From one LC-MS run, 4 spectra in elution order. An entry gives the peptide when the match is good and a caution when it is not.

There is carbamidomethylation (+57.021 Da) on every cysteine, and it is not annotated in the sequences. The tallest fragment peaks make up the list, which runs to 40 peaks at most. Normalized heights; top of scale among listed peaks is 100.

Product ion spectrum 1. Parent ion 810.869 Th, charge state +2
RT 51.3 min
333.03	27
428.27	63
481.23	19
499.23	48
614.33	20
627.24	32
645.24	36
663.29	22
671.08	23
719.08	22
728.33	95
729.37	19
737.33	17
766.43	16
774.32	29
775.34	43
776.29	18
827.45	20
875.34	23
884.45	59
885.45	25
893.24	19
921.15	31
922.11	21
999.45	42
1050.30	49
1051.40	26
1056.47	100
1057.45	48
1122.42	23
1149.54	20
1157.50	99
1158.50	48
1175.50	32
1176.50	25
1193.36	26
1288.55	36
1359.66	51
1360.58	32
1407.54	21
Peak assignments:
| m/z | ion |
|---|---|
| 428.27 | y4+ |
| 499.23 | y5+ +A |
| 614.33 | y6+ +D |
| 728.33 | y7+ +N |
| 827.45 | y8+ +V |
| 884.45 | y9+ +G |
| 999.45 | y10+ +D |
| 1056.47 | y11+ +G |
| 1157.50 | y12+ +T |
| 1288.55 | y13+ +M |
| 645.24 | y13++ |
| 1359.66 | y14+ +A |
| 333.03 | b3+ +TCA |
| 737.33 | b7+ |
| 893.24 | b9+ +GV |
| 1122.42 | b11+ +ND |
| 1193.36 | b12+ +A |
| 481.23 | y5-H2O+ |
| 719.08 | b7-H2O+ |
| 875.34 | b9-H2O+ |
| 729.37 | y7+ 13C |
| 885.45 | y9+ 13C |
| 1057.45 | y11+ 13C |
| 1158.50 | y12+ 13C |
| 1360.58 | y14+ 13C |
Likeliest peptide: TCAMTGDGVNDAPALK
Estimated confidence: 0.99
Formula: C65H109N19O25S2
Theoretical neutral mass: 1619.7283 Da
Peptide ends: one end was not made by the enzyme

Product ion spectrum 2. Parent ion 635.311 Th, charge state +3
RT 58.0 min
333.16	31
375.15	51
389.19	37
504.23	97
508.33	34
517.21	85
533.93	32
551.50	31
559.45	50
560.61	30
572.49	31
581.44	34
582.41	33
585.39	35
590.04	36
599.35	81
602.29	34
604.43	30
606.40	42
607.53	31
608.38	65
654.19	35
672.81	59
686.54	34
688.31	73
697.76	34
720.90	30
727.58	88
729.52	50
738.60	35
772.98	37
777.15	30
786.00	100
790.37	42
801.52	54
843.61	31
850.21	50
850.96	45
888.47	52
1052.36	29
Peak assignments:
| m/z | ion |
|---|---|
| 333.16 | y3+ +EGK |
| 559.45 | y5+ +LL |
| 688.31 | y6+ +E |
| 801.52 | y7+ +L |
| 888.47 | y8+ +S |
| 585.39 | b5+ |
| 508.33 | b11++ |
| 608.38 | b13++ +SL |
| 672.81 | b14++ +E |
| 729.52 | b15++ +L |
| 786.00 | b16++ +L |
| 777.15 | b16-H2O++ |
Likeliest peptide: NM[+15.9949]SHVSTGGGASLELLEGK selected as M+1
Estimated confidence: 0.95
Formula: C78H131N23O30S
Theoretical neutral mass: 1901.9153 Da

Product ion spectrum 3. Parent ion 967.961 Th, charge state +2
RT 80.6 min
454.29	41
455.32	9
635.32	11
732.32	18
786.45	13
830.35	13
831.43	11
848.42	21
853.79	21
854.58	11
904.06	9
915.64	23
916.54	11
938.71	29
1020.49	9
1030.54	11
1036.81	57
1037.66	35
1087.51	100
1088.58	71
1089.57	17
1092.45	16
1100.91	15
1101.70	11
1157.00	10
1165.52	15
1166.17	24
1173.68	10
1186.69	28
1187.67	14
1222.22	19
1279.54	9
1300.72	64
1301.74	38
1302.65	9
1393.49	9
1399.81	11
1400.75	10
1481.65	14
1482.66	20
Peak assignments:
| m/z | ion |
|---|---|
| 454.29 | y4+ |
| 786.45 | y8+ |
| 915.64 | y9+ +E |
| 1030.54 | y10+ +D |
| 1087.51 | y11+ +G |
| 1186.69 | y12+ +V |
| 1300.72 | y13+ +N |
| 1399.81 | y14+ +V |
| 635.32 | b6+ |
| 848.42 | b8+ +NV |
| 1020.49 | b10+ +GD |
| 1481.65 | b15+ |
| 732.32 | b7-NH3+ |
| 830.35 | b8-H2O+ |
| 1393.49 | b14-NH3+ |
| 455.32 | y4+ 13C |
| 916.54 | y9+ 13C |
| 1088.58 | y11+ 13C |
| 1187.67 | y12+ 13C |
| 1301.74 | y13+ 13C |
| 1400.75 | y14+ 13C |
Likeliest peptide: YGQ[+0.9840]DAVNVGDEGGFAPPIK
Estimated confidence: 0.80

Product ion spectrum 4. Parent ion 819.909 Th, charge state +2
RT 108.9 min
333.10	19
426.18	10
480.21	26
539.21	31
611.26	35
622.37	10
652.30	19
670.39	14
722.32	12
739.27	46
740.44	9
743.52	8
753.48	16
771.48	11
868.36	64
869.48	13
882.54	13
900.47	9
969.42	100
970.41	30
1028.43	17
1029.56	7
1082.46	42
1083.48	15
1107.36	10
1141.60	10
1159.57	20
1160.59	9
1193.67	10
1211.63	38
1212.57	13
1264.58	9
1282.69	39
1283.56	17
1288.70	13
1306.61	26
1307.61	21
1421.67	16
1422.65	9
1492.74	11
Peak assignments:
| m/z | ion |
|---|---|
| 333.10 | y3+ +DAK |
| 480.21 | y4+ +F |
| 611.26 | y5+ +M |
| 739.27 | y6+ +Q |
| 868.36 | y7+ +Q[+0.9840] |
| 969.42 | y8+ +T |
| 1082.46 | y9+ +L |
| 1211.63 | y10+ +E |
| 1282.69 | y11+ +A |
| 670.39 | b7+ |
| 771.48 | b8+ +T |
| 900.47 | b9+ +Q[+0.9840] |
| 1028.43 | b10+ +Q |
| 1159.57 | b11+ +M |
| 1306.61 | b12+ +F |
| 1421.67 | b13+ +D |
| 1492.74 | b14+ +A |
| 722.32 | y6-NH3+ |
| 1264.58 | y11-H2O+ |
| 539.21 | b6-H2O+ |
| 652.30 | b7-H2O+ |
| 753.48 | b8-H2O+ |
| 1141.60 | b11-H2O+ |
| 743.52 | a8+ |
| 740.44 | y6+ 13C |
| 869.48 | y7+ 13C |
| 970.41 | y8+ 13C |
| 1029.56 | b10+ 13C |
| 1083.48 | y9+ 13C |
| 1160.59 | b11+ 13C |
| 1212.57 | y10+ 13C |
| 1283.56 | y11+ 13C |
| 1307.61 | b12+ 13C |
| 1422.65 | b13+ 13C |
Likeliest peptide: GLSVAELTQ[+0.9840]QMFDAK
Estimated confidence: 0.95
Formula: C71H115N17O25S
Theoretical neutral mass: 1637.7971 Da

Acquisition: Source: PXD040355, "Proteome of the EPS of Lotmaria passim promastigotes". The study characterises the protein composition of extracellular polymeric substances (EPS) with extracellular vesicles secreted by promastigotes of the honeybee trypanosomatid parasite Lotmaria passim. EPS from late-log cultures was collected by ultracentrifugation and profiled by LC-MS/MS, and the protein list was compared with published vesicle proteomes of other trypanosomatids. Sample conditions: organism: Lotmaria passim; material: extracellular polymeric substances with extracellular vesicles from promastigotes; time: late-log phase; extract: 100,000 x g ultracentrifugation pellet, in-gel trypsin digest. For digestion, trypsin was used. Spectra were recorded on LTQ Orbitrap Velos using CID fragmentation. Fragments were measured at unit resolution, so match them within 0.5 m/z.